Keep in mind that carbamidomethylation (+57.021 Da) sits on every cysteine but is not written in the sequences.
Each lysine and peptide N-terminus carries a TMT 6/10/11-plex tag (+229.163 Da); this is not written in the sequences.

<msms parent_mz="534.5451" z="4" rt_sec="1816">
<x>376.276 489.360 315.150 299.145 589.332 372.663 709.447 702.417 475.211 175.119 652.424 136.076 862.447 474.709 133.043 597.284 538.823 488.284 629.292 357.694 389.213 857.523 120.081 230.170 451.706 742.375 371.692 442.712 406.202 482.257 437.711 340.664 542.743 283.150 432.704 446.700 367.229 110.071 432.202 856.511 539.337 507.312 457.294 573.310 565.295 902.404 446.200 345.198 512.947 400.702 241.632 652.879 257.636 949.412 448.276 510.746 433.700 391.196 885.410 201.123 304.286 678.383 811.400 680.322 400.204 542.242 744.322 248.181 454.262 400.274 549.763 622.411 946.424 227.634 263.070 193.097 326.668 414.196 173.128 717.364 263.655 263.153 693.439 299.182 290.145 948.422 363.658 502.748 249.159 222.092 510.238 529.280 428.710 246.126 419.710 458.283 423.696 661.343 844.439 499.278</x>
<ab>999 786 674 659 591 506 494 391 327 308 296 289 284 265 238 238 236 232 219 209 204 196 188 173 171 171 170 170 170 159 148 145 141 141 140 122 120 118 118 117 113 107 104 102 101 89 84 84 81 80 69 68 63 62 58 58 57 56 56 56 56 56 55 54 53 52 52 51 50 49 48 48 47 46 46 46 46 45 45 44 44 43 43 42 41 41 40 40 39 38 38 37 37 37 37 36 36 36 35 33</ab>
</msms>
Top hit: EVDSGNDIYGNPIKR (0.90)
Mods: only the fixed ones; Elemental formula: C87[13C]8H153N23[15N]2O30; Calculated mass: 2134.1424 Da; Mass error: +4.1 ppm; Share of listed intensity explained: 10%; Cleavages seen: 9 of 14; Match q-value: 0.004; Stretches of unproven order: E1-V2, S4-G5, G10-N11, P12-K14
Annotated peaks: 136.076: Y immonium | 175.119: y1 | 230.170: cleaved tag | 248.181: y4^3 | 457.294: y6^2 | 458.283: b2 | 538.823: y7^2 | 573.310: b3 | 652.879: y9^2 | 717.364: b5 | 946.424: b7
Looks chimeric with: HM(ox)DLCLTVVDR (3+, m/z 535.28): 290.145: y2 | 389.213: y3 | 488.284: y4 | 589.332: y5 | 629.292: b3 | 702.417: y6 | 742.375: b4 | 862.447: y7 | 902.404: b5

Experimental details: Organism(s): Rattus norvegicus. Sample conditions: material: adenohypophysis; multiplexed conditions: negative control and GnRH (gonadorelin) treated. Proteolytic enzyme: trypsin. Instrument = Q Exactive HF; fragmentation = HCD.